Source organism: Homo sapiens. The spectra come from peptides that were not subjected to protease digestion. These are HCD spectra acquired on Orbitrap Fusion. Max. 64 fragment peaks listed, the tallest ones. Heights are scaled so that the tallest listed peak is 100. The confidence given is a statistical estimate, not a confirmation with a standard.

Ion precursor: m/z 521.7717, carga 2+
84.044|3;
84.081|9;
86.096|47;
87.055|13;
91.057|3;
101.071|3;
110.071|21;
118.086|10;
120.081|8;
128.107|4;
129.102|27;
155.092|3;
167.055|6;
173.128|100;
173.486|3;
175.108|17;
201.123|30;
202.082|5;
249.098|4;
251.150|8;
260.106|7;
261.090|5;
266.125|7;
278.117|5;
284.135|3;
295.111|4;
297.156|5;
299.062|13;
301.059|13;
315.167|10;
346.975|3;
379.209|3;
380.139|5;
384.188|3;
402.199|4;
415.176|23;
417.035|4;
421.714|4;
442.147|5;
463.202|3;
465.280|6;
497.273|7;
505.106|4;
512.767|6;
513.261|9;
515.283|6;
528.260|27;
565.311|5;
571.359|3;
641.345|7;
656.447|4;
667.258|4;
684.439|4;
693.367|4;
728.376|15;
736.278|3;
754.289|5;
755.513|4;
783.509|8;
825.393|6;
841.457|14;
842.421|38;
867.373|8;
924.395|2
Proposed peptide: SLNSIIHQM - confident, 99%
Modifications: none
Calculated mass: 1041.5277 Da
Precursor error: +1.1 ppm
Backbone bonds with an ion: 6 of 8
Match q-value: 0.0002
Residues the ladder does not order: S1-L2, Q8-M9
Fragment ions: 278.117 y2, 415.176 y3, 528.260 y4, 641.345 y5, 728.376 y6, 842.421 y7, 421.714 y7²⁺, 201.123 b2, 315.167 b3, 402.199 b4, 515.283 b5, 260.106 y2-H2O, 261.090 y2-NH3, 825.393 y7-NH3, 297.156 b3-H2O, 384.188 b4-H2O, 497.273 b5-H2O, 173.128 a2, 512.767 p-H2O²⁺, 513.261 p-NH3²⁺, 202.082 internal-NS, 251.150 internal-IH, 266.125 internal-HQ, 379.209 internal-IHQ, 84.044 imm(Q-NH3), 86.096 imm(L/I), 87.055 imm(N), 101.071 imm(Q), 110.071 imm(H)